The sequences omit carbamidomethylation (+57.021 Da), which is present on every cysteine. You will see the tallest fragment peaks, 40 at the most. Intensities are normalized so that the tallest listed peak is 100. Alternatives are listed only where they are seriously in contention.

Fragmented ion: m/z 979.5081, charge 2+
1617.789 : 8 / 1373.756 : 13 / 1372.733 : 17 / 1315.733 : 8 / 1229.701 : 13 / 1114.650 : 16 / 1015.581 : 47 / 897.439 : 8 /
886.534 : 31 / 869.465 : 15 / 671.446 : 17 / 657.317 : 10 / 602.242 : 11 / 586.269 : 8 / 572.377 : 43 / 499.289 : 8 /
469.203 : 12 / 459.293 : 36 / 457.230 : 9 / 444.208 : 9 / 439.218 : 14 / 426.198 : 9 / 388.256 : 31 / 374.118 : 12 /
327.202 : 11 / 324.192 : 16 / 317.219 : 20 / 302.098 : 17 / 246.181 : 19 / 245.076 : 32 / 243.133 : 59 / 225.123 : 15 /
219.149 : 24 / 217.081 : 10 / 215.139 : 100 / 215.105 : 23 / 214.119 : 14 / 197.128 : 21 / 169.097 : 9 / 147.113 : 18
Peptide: ELVDEGSNVESQVLAAAVK
Reliability: almost certain, 99%
Chemical formula: C83H140N22O32 | Monoisotopic mass: 1957.0004 Da | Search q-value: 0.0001
Assignments:
147.11  y1
214.12  NV internal
215.11  VD internal
215.14  a2
217.08  ES internal
225.12  b2-H2O
243.13  b2
245.08  DE internal
246.18  y2
302.10  DEG internal
317.22  y3
324.19  b3-H2O
327.20  LAAA internal
388.26  y4
439.22  b4-H2O
444.21  VESQ internal
457.23  b4
459.29  y5
499.29  y10-H2O++
572.38  y6
586.27  b5
671.45  y7
886.53  y9
1015.58  y10
1114.65  y11
1315.73  y13
1372.73  y14

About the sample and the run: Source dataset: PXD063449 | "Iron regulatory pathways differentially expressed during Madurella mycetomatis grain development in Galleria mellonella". Sampled organism(s): Madurella mycetomatis. Experimental condition: strain: MM55; material: mycelia; treatment: iron limitation; time: 7 days; medium: iron-deplete yeast nitrogen base with glucose and glutamine, pH 6.5; extract: SDS lysate, FASP tryptic digest. Digestion enzyme: trypsin. Mass spectrometer: Q Exactive. Fragmentation method: HCD.